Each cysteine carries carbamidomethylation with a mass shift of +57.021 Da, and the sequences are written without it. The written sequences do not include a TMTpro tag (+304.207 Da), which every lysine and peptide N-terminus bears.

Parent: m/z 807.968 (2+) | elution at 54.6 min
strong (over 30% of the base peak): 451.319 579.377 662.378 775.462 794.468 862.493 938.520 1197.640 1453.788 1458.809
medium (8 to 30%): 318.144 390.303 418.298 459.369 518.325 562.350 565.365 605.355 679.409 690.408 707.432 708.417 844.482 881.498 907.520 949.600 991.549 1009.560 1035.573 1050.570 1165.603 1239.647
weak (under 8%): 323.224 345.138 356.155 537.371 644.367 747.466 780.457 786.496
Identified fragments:
390.303 → a1
418.298 → b1
451.319 → y1
537.371 → a2
562.350 → y2-H2O
565.365 → b2
662.378 → b3-NH3
679.409 → b3
690.408 → y3-H2O
708.417 → y3
907.520 → b5
1035.573 → b6
1050.570 → y6
1197.640 → y7
Potential peptides:
1. LFNEVQEK 0.99
Mods: only the fixed ones
Formula: C61[13C]14H121N13[15N]4O21
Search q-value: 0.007
Species: Homo sapiens
Observed mass: 1613.921 Da
Likely interfering peptide: NVSGISFTENMGSSQQK [z=3] - b2 518.325, y2 579.377, b3 605.355, y3 707.432, b5 775.462, y4 794.468, b6 862.493, y5 881.498, y6 938.520, b7 1009.560, b9 1239.647

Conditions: organism=Homo sapiens. Recorded for this sample: run type: fraction series; extract: whole proteome (no phospho-enrichment); tmt channels: vehicle (DMSO) or ALK inhibitor (AL1), monoculture or coculture with fibroblasts, 4 replicates each; fraction: 17. Protease used: trypsin. The mass spectrometer was Q Exactive.